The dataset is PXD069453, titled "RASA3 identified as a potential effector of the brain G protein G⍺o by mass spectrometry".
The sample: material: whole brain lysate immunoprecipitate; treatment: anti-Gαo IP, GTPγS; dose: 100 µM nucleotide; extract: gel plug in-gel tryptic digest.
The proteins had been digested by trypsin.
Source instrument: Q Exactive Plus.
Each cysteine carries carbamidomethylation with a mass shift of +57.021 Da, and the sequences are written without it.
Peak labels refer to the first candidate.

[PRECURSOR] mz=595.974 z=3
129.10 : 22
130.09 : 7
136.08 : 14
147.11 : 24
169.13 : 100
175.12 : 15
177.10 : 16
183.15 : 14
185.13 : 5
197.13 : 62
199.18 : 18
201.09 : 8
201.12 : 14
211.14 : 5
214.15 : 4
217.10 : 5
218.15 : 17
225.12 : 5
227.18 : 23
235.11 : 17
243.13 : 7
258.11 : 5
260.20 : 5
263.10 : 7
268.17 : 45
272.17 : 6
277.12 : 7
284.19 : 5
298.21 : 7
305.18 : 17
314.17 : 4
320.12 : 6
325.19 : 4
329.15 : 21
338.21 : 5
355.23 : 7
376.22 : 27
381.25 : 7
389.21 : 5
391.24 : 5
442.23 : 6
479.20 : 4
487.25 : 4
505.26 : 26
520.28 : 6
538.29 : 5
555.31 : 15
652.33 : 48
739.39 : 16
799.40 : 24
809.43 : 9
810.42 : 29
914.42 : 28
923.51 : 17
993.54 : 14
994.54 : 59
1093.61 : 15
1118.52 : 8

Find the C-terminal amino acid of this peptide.
The residue is lysine (K).

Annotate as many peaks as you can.
  147.11 y1
  218.15 y2
  305.18 y3
  376.22 y4
  505.26 y5
  652.33 y6
  799.40 y7
  914.42 y8
  1118.52 y10
  227.18 b2
  298.21 b3
  555.31 b5
  129.10 y1-H2O
  130.09 y1-NH3
  201.12 y2-NH3
  487.25 y5-H2O
  199.18 a2
  320.12 internal GFD
  329.15 internal AEQ
  442.23 internal LAEQ

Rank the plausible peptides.
* LLAEQLGFDFFEASAK - 99%

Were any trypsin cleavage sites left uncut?
No, none.